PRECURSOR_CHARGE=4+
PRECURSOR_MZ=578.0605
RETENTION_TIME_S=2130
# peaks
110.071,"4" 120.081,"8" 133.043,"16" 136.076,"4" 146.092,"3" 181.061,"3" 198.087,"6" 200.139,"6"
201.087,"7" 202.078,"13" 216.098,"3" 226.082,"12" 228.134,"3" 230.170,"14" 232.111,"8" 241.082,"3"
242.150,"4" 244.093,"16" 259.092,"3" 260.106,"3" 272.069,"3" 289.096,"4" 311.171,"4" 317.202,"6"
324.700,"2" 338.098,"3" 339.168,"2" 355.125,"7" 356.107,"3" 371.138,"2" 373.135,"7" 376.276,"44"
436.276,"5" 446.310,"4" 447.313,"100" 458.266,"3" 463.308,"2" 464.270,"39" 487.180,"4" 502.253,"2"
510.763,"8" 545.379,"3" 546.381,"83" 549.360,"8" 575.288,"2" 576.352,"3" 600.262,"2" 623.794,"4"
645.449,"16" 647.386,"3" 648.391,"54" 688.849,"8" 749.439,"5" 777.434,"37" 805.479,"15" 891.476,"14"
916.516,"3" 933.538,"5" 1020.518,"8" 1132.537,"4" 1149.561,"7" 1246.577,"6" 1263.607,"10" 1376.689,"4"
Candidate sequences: {"[+229.1629]-SFIAENEENIQC[+57.0215]VVAK[+229.1629]": 0.99}
Modified residues: a TMT 6/10/11-plex tag on the N-terminus, carbamidomethylation on C12 and a TMT 6/10/11-plex tag on K16
Theoretical neutral mass: 2308.2139 Da
Share of listed intensity explained: 86%
Protein match: Acyl-CoA reductase (EU348_21285, A0A411DTC6)
Position in protein: 295-310
Stretches of unproven order: I3-A4
What each peak is: immonium F at 120.081; immonium C(cam) at 133.043; NI-CO internal at 200.139; AE internal at 201.087; EN-CO internal at 216.098; EN-H2O internal at 226.082; NI internal at 228.134; cleaved tag at 230.170; C[+57.0215]V-CO internal at 232.111; EE-H2O internal at 241.082; IQ internal at 242.150; EN internal at 244.093; EE internal at 259.092; C[+57.0215]V internal at 260.106; QC[+57.0215] internal at 289.096; b1 at 317.202; ENE-H2O internal at 355.125; ENE internal at 373.135; y1 at 376.276; a2 at 436.276; y2 at 447.313; b2 at 464.270; NEEN internal at 487.180; y3 at 546.381; a3 at 549.360; y4 at 645.449; b4 at 648.391; a5 at 749.439; b5 at 777.434; y5 at 805.479; b6 at 891.476; y6-NH3 at 916.516; y6 at 933.538; b7 at 1020.518; b8-NH3 at 1132.537; b8 at 1149.561; b9-NH3 at 1246.577; b9 at 1263.607; b10 at 1376.689

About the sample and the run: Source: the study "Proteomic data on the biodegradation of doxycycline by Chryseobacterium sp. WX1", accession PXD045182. The origin of the sample is Chryseobacterium sp. P567. Sample details: strain: WX1; material: cells; time: 24 h; medium: doxycycline degradation medium. The protease used was trypsin. Acquisition details: instrument Orbitrap Exploris 480, fragmentation HCD.